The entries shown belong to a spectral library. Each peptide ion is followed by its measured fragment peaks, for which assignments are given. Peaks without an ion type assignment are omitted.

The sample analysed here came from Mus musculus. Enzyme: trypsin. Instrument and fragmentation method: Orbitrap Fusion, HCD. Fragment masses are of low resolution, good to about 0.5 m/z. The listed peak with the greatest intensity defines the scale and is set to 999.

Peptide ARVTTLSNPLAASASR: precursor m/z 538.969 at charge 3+
175.16 141 y1
211.15 133 b2-NH3
386.83 370 y8(2+)
420.23 145 y4
422.30 123 b8(2+)
443.62 95 y9(2+)
470.69 143 b9(2+)
491.18 285 y5
529.29 176 b5
562.23 999 y6
563.26 247 y6 isotope
614.35 116 a6
675.38 191 y7
676.35 80 y7 isotope
772.40 226 y8 or y15(2+)
826.46 174 b8-NH3
843.48 644 b8
844.39 276 b8 isotope
Assignment confidence: firm